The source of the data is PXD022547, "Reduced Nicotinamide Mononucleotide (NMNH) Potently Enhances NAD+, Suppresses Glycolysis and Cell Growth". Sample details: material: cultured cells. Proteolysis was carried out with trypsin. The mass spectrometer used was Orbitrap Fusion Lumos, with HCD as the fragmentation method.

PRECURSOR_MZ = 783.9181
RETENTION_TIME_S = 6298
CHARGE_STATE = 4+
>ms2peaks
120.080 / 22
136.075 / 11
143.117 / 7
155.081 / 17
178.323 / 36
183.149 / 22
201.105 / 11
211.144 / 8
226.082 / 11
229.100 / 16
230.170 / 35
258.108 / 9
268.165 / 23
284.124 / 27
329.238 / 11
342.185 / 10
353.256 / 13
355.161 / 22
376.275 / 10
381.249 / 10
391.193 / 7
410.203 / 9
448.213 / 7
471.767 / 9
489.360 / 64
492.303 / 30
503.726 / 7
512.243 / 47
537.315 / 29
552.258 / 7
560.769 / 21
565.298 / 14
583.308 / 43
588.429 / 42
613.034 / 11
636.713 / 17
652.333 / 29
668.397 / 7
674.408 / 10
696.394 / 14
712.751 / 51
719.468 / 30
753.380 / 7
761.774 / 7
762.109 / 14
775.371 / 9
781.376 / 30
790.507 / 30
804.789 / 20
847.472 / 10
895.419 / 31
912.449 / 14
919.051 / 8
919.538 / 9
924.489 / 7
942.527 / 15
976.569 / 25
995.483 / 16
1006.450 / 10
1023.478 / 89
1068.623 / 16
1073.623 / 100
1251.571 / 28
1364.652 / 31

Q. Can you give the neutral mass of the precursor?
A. 3131.643 Da; that is (m/z − 1.00728) times 4.

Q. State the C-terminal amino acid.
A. Leucine or isoleucine (L/I)

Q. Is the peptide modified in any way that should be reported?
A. Yes - a TMT 6/10/11-plex tag on the N-terminus, carbamidomethylation on C3 and a TMT 6/10/11-plex tag on K23.

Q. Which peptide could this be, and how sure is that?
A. (+229.16)-VYC(+57.02)ENQPMLPIGLSDIPGEAMVK(+229.16)L [99%]

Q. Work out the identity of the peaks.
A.
| m/z | ion |
|---|---|
| 1073.623 | y8 |
| 1023.478 | b6 |
| 489.360 | y2 |
| 583.308 | int PIGLSD |
| 588.429 | y3 |
| 230.170 | tag ion |
| 1364.652 | b9 |
| 895.419 | b5 |
| 790.507 | y5 |
| 719.468 | y4 |
| 492.303 | b2 |
| 781.376 | b4 |
| 652.333 | b3 |
| 537.315 | y8²⁺ |
| 1251.571 | b8 |
| 284.124 | int PGE |
| 976.569 | y7 |
| 268.165 | int PIG |
| 355.161 | int PGEA |
| 183.149 | int LP-CO |
| 155.081 | int PG |
| 229.100 | int PM |
| 995.483 | a6 |
| 201.105 | int PM-CO |
| 136.075 | immonium Y |
| 329.238 | b1 |
| 342.185 | int PML |
| 381.249 | int LPIG |
| 1006.450 | b6-NH3 |
| 258.108 | int GEA |
| 211.144 | int LP |
| 753.380 | a4 |

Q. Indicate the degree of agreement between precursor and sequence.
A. From the calculated m/z, 783.9191, an error of -1.3 ppm follows.

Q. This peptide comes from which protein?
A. Casein kinase II subunit beta (CSNK2B, P67870), residues 112 to 135.

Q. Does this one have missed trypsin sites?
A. The enzyme failed to cut after K23, giving a count of 1.

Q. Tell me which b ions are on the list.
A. b1, b2, b3, b4, b5, b6, b8 and b9.